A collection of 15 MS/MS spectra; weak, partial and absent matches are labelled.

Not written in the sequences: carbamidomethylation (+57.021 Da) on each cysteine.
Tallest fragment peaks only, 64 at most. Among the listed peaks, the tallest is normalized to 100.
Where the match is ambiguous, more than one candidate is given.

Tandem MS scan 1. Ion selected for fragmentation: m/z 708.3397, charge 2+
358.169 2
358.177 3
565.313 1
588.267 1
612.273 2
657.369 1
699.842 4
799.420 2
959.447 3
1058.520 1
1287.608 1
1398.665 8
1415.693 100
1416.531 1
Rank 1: KGGDVCFSQVYR
Estimated confidence: good
Mods: only the fixed ones
Precursor mass error: -1.0 ppm
Assignments:
- b4, 358.17
- y4, 565.31
- b11-18^2+, 612.27
- precursor-17^2+, 699.84
- y6, 799.42
- y7, 959.45
- y8, 1058.52
- y11, 1287.61
- precursor, 1415.69

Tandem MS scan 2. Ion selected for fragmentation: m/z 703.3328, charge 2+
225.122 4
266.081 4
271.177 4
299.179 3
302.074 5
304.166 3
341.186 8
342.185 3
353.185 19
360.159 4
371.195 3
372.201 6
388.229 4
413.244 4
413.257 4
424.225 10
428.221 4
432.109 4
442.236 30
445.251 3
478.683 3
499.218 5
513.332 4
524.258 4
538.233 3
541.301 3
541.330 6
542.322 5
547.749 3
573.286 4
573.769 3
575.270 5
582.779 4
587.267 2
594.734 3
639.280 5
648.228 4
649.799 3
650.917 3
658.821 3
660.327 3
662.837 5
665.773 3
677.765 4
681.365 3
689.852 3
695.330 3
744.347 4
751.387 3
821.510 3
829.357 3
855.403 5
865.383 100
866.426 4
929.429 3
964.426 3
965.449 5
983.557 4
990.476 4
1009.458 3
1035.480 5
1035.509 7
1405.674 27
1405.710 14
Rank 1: EIQAVPEDEGYR
Estimated confidence: good
Mods: none
Precursor mass error: -0.8 ppm
Assignments:
- b2-18, 225.12
- b3-18, 353.19
- b3, 371.20
- b4-18, 424.23
- b4, 442.24
- y4, 524.26
- b5, 541.30
- y10-17^2+, 573.77
- y5, 639.28
- y7, 865.38
- y8, 964.43
- y9, 1035.48
- precursor, 1405.67

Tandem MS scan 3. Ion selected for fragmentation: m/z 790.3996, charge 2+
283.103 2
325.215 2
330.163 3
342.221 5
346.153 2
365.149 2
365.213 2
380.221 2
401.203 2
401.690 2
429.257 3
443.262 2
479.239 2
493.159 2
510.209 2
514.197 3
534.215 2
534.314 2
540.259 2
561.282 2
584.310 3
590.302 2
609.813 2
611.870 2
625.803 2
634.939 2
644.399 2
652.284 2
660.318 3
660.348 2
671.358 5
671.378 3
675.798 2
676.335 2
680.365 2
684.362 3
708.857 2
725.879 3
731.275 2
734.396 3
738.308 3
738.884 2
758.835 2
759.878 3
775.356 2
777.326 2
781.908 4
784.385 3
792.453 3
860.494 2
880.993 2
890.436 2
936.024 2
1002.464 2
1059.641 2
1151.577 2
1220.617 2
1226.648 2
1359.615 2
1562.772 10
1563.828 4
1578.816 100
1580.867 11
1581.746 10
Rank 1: NKVSCADILTMATR
Estimated confidence: tentative
Assignments:
- y5-18, 561.28
- b6, 660.32
- b7, 775.36
- y10, 1151.58

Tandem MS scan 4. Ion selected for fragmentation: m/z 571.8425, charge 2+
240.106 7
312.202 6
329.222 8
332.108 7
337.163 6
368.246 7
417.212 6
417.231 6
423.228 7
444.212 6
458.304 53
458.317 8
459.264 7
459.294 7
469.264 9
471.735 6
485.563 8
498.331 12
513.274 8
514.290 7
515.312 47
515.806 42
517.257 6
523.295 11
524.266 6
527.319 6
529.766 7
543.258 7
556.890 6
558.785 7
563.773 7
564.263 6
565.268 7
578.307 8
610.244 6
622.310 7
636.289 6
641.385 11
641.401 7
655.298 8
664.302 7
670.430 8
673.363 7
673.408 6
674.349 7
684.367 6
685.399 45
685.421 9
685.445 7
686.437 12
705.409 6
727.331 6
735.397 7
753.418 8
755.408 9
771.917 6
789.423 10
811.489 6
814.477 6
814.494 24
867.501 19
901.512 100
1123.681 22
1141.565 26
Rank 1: IKSENIPITK
Estimated confidence: good
Mods: none
Precursor mass error: -0.2 ppm
Assignments:
- b3, 329.22
- int. SENI, 444.21
- y4, 458.30
- y9^2+, 515.31
- b6, 685.40
- y7, 814.48
- y8, 901.51

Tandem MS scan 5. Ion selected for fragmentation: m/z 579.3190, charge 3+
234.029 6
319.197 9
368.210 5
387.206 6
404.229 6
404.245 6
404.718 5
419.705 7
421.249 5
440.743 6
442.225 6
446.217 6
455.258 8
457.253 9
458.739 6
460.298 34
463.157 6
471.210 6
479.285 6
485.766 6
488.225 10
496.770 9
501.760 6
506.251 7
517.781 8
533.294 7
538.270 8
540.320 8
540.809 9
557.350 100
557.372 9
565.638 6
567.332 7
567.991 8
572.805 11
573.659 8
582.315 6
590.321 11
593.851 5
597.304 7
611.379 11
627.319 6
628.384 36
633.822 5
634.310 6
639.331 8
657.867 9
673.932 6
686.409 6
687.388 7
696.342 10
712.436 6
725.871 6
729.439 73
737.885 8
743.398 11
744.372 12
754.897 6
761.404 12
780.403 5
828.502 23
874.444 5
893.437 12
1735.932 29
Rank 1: QKFQQTFVTAPATLR
Estimated confidence: good
Mods: none
Precursor mass error: -3.8 ppm
Assignments:
- b3-17, 387.21
- b3, 404.23
- y4, 460.30
- y9-18^2+, 479.29
- y5-17, 540.32
- y5, 557.35
- precursor-17^3+, 573.66
- b10^2+, 590.32
- y11-18^2+, 593.85
- y6, 628.38
- y12-18^2+, 657.87
- y7, 729.44
- b6-18, 743.40
- b6-17, 744.37
- b6, 761.40
- y8, 828.50

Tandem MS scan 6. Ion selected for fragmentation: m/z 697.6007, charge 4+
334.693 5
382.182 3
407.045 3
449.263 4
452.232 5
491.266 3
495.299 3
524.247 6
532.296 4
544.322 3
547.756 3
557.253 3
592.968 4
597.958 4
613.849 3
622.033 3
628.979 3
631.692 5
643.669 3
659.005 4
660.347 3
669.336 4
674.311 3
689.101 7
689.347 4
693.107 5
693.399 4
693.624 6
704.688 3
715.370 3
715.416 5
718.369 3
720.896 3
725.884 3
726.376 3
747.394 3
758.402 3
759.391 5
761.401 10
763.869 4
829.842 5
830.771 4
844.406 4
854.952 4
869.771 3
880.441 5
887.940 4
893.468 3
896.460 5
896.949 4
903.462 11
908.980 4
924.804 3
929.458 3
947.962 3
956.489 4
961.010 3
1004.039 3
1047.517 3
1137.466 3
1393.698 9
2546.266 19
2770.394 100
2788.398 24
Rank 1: QLCLEHGISKDGILEDFATQGGDRK
Estimated confidence: good
Mods: only the fixed ones
Precursor mass error: +2.8 ppm
Assignments:
- b6-18^2+, 382.18
- y5, 532.30
- y6, 660.35
- precursor-18^4+, 693.11
- y20^3+, 715.37
- b13^2+, 726.38
- y7, 761.40
- y19^2+, 1004.04
- y23, 2546.27

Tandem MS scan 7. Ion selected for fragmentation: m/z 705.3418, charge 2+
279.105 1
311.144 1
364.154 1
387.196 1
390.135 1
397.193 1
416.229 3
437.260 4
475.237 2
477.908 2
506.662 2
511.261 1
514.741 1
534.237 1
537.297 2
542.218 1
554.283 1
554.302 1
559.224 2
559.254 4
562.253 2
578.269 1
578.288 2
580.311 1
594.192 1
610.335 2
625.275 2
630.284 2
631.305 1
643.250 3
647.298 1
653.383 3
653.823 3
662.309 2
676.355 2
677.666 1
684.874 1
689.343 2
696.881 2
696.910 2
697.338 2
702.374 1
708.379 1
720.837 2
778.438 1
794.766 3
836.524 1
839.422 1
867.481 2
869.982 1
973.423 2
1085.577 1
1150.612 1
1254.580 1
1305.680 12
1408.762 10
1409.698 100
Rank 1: RSEADAVEDYVR
Estimated confidence: good
Mods: none
Precursor mass error: +7.6 ppm
Assignments:
- b5-17, 542.22
- b5, 559.25
- b6, 630.28
- b9, 973.42

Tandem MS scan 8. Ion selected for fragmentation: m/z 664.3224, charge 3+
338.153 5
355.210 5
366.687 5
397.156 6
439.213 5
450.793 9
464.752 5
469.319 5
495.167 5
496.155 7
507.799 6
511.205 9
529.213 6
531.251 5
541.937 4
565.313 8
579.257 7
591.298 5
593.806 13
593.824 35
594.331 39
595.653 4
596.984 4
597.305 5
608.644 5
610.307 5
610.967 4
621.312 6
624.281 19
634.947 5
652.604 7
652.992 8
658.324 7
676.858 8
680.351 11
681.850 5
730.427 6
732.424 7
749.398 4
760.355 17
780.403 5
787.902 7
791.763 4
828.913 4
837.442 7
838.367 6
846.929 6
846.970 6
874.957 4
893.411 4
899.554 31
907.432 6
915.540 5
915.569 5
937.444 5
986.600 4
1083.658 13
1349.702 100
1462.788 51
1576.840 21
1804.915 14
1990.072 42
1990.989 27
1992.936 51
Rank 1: EGGGNNIYGDDVRENLLR
Estimated confidence: good
Mods: none
Precursor mass error: -2.5 ppm
Assignments:
- b5-18, 397.16
- y8^2+, 507.80
- b6, 529.21
- y9^2+, 565.31
- y10^2+, 593.82
- y10^2+ iso1, 594.33
- b7-18, 624.28
- precursor-18^3+, 658.32
- y13-17^2+, 780.40
- y7, 899.55
- y11, 1349.70
- y12, 1462.79
- y13, 1576.84
- y16, 1804.92
- precursor, 1990.99

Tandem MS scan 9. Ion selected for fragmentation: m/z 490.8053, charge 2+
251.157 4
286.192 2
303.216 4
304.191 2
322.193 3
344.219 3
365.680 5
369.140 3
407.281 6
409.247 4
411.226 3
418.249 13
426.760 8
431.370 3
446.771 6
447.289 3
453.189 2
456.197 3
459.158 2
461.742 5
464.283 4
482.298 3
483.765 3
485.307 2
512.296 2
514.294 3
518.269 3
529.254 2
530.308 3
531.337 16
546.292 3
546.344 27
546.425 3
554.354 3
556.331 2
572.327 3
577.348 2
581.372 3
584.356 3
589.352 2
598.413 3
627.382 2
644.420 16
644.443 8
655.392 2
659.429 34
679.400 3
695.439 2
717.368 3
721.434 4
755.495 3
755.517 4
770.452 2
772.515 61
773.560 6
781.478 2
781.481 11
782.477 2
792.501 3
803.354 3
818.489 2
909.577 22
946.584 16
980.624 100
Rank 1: AHLIKDRK
Estimated confidence: firm
Mods: none
Precursor mass error: +3.4 ppm
Assignments:
- y2-17, 286.19
- y2, 303.22
- b3, 322.19
- b7-17^2+, 409.25
- y3, 418.25
- precursor-17^2+, 482.30
- y4, 546.34
- y5, 659.43
- y6-17, 755.50
- y6, 772.52
- y7, 909.58

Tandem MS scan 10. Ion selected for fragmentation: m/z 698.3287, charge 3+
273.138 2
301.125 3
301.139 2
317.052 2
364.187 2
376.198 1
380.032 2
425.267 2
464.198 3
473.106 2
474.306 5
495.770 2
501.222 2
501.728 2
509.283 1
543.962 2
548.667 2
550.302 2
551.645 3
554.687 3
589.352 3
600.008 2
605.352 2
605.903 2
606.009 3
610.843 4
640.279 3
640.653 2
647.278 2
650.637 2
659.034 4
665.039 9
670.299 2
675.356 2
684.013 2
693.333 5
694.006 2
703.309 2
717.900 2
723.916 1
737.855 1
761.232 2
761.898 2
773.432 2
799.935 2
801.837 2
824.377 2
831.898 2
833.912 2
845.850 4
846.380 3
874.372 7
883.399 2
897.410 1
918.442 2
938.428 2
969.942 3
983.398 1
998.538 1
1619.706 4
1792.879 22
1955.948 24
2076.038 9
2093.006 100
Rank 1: HYYTRYDYENVDAGKAK
Estimated confidence: good
Mods: none
Precursor mass error: -0.4 ppm
Assignments:
- a2, 273.14
- b2, 301.13
- b3, 464.20
- y5, 474.31
- b10^2+, 703.31
- b12-17^2+, 801.84
- b13^2+, 845.85
- b14^2+, 874.37
- b15^2+, 938.43
- y16-17^2+, 969.94
- b12, 1619.71
- y15, 1792.88
- y16, 1955.95
- precursor, 2093.01

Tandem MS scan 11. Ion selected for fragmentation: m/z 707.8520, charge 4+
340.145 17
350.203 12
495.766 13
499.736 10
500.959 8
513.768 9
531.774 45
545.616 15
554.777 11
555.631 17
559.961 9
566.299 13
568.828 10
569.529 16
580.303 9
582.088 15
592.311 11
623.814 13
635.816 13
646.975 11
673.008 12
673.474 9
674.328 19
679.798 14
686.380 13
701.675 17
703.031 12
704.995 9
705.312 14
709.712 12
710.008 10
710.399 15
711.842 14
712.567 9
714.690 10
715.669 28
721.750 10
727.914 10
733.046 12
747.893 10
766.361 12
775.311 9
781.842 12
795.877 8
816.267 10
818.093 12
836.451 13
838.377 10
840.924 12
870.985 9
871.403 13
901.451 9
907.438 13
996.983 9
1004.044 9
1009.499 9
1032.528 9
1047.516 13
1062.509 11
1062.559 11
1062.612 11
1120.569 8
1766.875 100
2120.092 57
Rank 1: HGLAEKDEEVKGLSDSAPEISTSETAK
Estimated confidence: tentative
Assignments:
- y10^2+, 531.77
- b10^2+, 554.78
- y14^2+, 711.84
- y8, 836.45
- y18-18^2+, 901.45
- b19^2+, 996.98
- y10, 1062.56
- b17, 1766.88

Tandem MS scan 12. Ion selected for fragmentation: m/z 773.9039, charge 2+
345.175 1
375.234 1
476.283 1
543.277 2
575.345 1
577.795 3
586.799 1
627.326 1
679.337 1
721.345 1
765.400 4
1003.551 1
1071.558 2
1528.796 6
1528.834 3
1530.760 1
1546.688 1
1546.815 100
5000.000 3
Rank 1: KTDAQADEIVTVEK
Estimated confidence: tentative
Assignments:
- b3, 345.18
- y5, 575.35
- b11-18^2+, 577.80
- b11^2+, 586.80
- b12-18^2+, 627.33
- precursor-17^2+, 765.40

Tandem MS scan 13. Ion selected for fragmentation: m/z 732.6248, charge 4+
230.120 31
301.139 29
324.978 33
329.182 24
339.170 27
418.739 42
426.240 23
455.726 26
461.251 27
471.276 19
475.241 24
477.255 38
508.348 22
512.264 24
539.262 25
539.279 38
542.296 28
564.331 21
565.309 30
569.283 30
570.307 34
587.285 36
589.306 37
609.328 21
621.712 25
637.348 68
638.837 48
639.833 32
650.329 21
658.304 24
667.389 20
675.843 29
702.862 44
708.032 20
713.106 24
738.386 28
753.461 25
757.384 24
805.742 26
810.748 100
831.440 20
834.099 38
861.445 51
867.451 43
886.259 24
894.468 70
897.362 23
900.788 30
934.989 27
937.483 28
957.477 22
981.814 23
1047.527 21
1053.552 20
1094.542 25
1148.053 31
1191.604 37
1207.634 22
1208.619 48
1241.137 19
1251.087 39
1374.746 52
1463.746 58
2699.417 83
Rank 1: TQVVAGTMHHLTVEVADGETNKVYEAK
Estimated confidence: tentative
Assignments:
- b3, 329.18
- y7^2+, 426.24
- y13^3+, 475.24
- b6-17, 539.28
- y5, 609.33
- b12^2+, 638.84

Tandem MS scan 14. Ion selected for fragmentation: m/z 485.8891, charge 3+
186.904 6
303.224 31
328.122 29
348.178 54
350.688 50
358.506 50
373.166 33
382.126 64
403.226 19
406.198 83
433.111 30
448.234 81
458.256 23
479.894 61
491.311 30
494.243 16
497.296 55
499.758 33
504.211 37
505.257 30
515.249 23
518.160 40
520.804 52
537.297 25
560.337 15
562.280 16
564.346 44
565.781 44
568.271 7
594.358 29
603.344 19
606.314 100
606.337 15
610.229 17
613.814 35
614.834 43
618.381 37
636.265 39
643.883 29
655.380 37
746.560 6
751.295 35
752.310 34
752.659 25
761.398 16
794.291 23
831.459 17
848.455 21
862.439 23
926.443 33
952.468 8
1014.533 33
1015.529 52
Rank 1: KDNYDDVTVCAR
Estimated confidence: good
Mods: only the fixed ones
Precursor mass error: -0.4 ppm
Assignments:
- precursor-18^3+, 479.89
- b4-17, 504.21
- y4, 505.26
- y5, 606.31
- b5, 636.27
- b6, 751.30

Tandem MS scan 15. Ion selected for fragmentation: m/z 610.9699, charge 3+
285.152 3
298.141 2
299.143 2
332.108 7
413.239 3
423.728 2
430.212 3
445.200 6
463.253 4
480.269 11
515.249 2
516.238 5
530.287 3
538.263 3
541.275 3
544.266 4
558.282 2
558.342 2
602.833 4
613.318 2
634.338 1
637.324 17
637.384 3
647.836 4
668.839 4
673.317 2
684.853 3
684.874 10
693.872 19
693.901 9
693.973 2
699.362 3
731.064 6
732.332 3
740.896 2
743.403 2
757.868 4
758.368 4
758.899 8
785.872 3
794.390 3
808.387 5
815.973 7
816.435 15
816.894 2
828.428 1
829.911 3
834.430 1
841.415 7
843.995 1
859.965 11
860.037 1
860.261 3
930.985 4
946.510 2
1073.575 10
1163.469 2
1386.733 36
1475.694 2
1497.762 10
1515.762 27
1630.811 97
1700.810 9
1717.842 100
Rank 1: LSDELAEDLFREHTR
Estimated confidence: good
Mods: none
Precursor mass error: -1.6 ppm
Assignments:
- b3-18, 298.14
- b4, 445.20
- a5, 530.29
- b5, 558.28
- y10^2+, 637.32
- y11^2+, 693.87
- b7, 758.37
- y6-17, 828.43
- y8, 1073.58
- y11, 1386.73
- y12-18, 1497.76
- y12, 1515.76
- y13, 1630.81
- y14-17, 1700.81
- y14, 1717.84

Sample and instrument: The analysed material came from Arabidopsis thaliana. Recorded for this sample: material: seedlings; time: 10 days; extract: anti-GFP immunoprecipitation. enzyme=trypsin. Spectra from timsTOF Pro, fragmentation method CID.